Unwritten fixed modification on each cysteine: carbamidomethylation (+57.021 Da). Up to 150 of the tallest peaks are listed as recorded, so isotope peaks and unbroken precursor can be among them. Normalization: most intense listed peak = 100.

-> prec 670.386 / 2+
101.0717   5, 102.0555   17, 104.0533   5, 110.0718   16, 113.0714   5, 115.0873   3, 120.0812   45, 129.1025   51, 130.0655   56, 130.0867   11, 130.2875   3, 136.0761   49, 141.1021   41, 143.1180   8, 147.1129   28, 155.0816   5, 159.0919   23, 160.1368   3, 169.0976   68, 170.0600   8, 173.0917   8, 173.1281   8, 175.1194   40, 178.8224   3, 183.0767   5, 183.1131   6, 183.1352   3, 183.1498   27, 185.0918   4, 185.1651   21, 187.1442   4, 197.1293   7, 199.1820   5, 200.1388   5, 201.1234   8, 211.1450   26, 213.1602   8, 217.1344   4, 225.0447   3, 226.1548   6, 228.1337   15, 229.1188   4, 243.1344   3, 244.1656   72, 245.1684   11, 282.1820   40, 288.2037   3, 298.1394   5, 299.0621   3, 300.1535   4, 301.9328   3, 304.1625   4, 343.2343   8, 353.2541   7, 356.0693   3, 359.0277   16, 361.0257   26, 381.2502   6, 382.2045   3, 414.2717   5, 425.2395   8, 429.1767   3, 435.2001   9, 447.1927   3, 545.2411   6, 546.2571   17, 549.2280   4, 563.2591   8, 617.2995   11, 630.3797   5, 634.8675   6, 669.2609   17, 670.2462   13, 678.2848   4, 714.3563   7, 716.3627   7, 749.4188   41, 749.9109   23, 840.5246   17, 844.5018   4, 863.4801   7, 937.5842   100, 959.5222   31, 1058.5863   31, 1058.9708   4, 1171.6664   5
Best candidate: APLVDMSLVAVPK (confidence 0.99)
Formula: C61H106N14O17S
Monoisotopic mass: 1338.7581 Da
Cleavages seen: 10 of 12
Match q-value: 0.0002
From protein: Cytoplasmic dynein 2 heavy chain 1 (Tb11.02.0030, Q386R7)
Order taken from the database: M6-S7, L8-V9
Peak assignments: 104.0533 -> imm(M), 129.1025 -> y(1)-H2O, 130.0867 -> y(1)-NH3, 141.1021 -> a(2), 147.1129 -> y(1), 169.0976 -> b(2), 226.1548 -> y(2)-H2O, 244.1656 -> y(2), 245.1684 -> y(2) M+1, 282.1820 -> b(3), 343.2343 -> y(3), 353.2541 -> a(4), 381.2502 -> b(4), 414.2717 -> y(4), 425.2395 -> int(PLVD), 447.1927 -> int(DMSL), 634.8675 -> y(12) 2+, 714.3563 -> b(7), 844.5018 -> y(8), 959.5222 -> y(9), 1058.5863 -> y(10), 1171.6664 -> y(11)

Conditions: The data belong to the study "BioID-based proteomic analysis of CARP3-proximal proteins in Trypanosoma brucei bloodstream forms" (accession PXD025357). The sample derives from Trypanosoma brucei. The sample: material: cells; time: bloodstream form. The peptides come from proteins digested with trypsin. Analysis was carried out on Q Exactive. Fragment peaks have been charge-reduced to 1+ wherever their charge could be determined.